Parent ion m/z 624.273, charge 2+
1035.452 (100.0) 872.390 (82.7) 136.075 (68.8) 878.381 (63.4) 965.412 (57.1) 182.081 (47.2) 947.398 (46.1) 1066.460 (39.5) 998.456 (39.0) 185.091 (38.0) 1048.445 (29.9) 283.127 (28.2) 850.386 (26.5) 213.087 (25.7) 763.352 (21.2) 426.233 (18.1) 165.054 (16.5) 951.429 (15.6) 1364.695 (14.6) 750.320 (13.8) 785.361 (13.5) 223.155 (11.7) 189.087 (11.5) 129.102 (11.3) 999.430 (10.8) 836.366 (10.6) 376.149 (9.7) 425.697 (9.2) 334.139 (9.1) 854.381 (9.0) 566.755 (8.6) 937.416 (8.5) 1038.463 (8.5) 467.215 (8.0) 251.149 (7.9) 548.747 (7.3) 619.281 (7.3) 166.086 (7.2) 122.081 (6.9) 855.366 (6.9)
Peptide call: DPYSRMQSTY
Match probability: 99%
Modifications: none; Molecular formula: C53H78N14O19S
What each peak is:
182.081	y1
283.127	y2
785.361	y6
872.390	y7
1035.452	y8
566.755	y9(2+)
213.087	b2
376.149	b3
619.281	b5
750.320	b6
878.381	b7
965.412	b8
1066.460	b9
854.381	y7-18
855.366	y7-17
947.398	b8-18
1048.445	b9-18
185.091	a2
850.386	a7
937.416	a8
1038.463	a9
189.087	int. ST
763.352	int. PYSRMQ
136.075	immonium Y

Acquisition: The peptides were measured without protease digestion. For these measurements the instrument was Orbitrap Fusion Lumos.